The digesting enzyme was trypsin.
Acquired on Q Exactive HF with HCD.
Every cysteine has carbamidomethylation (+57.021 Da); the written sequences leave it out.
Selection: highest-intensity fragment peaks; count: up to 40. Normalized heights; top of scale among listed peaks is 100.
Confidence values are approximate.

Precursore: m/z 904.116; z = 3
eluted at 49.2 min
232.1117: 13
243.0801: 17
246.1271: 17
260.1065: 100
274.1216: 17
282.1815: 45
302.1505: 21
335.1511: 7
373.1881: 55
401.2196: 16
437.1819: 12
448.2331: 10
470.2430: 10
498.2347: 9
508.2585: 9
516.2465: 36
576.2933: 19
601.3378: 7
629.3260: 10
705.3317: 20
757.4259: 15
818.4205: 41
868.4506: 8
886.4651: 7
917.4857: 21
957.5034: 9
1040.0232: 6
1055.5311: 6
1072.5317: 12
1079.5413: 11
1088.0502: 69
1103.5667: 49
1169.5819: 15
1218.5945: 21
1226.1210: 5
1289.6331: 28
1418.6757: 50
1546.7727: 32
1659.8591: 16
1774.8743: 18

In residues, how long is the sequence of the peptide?
It has 22 residues.

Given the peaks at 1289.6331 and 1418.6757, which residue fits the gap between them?
The gap is 129.0426, which matches glutamate (E), residue mass 129.0426.

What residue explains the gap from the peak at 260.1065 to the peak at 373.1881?
A gap of 113.0816 fits leucine or isoleucine (L/I), residue mass 113.0841.

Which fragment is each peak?
- y2, 335.1511
- y3, 448.2331
- y4, 576.2933
- y5, 705.3317
- y6, 818.4205
- y7, 917.4857
- y8, 1103.5667
- y9, 1218.5945
- y10, 1289.6331
- y11, 1418.6757
- y12, 1546.7727
- y13, 1659.8591
- y14, 1774.8743
- y18++, 1088.0502
- y19++, 1169.5819
- y20++, 1226.1210
- b2, 260.1065
- b3, 373.1881
- y18-NH3++, 1079.5413
- a2, 232.1117
- internal CL-CO, 246.1271
- internal CL, 274.1216
- internal PGF, 302.1505
- internal PGFV, 401.2196
- internal PGFVD, 516.2465
- internal PGFVDL, 629.3260

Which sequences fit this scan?
VCLYPGFVDLKEADWVLEQLCR [very strong]